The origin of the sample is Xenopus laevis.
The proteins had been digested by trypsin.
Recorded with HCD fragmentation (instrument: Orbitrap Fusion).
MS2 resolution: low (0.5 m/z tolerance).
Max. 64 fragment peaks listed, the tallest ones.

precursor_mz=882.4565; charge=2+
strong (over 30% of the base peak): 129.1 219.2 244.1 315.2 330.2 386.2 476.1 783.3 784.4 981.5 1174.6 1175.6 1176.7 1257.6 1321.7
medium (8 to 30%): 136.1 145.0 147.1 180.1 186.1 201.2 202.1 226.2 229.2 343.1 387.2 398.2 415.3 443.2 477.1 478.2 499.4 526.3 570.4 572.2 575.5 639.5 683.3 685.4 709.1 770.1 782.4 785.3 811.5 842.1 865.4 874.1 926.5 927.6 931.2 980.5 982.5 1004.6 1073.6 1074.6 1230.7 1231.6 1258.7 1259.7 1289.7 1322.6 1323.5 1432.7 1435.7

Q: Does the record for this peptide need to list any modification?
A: Yes. On the peptide: oxidation on M6.

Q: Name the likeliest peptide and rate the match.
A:
1. SGGQIM[+15.9949]TFDQLALAAPK (secure)

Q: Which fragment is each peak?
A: y1 at 147.1; y2 at 244.1; y3 at 315.2; y4 at 386.2; y5 at 499.4; y6 at 570.4; y7 at 683.3; y8 at 811.5; y9 at 926.5; y10 at 1073.6; y11 at 1174.6; y12 at 1321.7; y14++ at 782.4; b2 at 145.0; b4 at 330.2; b5 at 443.2; y1-H2O at 129.1; y2-H2O at 226.2; b6-H2O at 572.2; b14-NH3 at 1432.7; a5 at 415.3; y9 iso1 at 927.6; y11 iso1 at 1175.6; y12 iso1 at 1322.6

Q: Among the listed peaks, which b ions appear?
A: b2, b4 and b5.

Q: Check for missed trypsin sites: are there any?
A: Zero missed sites.